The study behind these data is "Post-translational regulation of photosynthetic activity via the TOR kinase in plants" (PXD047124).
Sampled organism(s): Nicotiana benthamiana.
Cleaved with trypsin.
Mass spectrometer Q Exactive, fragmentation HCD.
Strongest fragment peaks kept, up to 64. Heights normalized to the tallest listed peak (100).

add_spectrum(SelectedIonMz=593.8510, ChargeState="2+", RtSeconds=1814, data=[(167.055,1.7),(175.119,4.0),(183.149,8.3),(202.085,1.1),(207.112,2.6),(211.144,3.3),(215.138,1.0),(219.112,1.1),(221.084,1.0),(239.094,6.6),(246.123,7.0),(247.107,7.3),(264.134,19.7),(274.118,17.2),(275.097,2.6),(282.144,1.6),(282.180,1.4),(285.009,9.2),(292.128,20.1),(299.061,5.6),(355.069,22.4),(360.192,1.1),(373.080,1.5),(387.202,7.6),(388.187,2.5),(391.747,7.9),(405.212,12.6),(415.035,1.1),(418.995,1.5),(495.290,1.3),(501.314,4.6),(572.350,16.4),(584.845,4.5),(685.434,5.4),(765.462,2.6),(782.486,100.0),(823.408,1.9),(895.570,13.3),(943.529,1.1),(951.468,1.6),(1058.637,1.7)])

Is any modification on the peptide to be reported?
No, there is none to report.

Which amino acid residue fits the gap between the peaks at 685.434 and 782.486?
Gap of 97.052 observed, consistent with residue mass 97.053 for proline (P).

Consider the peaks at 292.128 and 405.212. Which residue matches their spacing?
Here the gap is 113.084, a match for leucine or isoleucine (L/I) with its residue mass of 113.084.

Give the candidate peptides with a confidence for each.
QYIPIAGGVLR 99%

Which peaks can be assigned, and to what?
175.119 (y1) | 183.149 (internal IP-28) | 211.144 (internal IP) | 264.134 (a2) | 274.118 (b2-18) | 282.180 (internal PIA) | 292.128 (b2) | 387.202 (b3-18) | 388.187 (b3-17) | 391.747 (y8^2) | 405.212 (b3) | 495.290 (internal PIAGGV) | 501.314 (y5) | 572.350 (y6) | 584.845 (precursor-18^2) | 685.434 (y7) | 765.462 (y8-17) | 782.486 (y8) | 895.570 (y9) | 1058.637 (y10)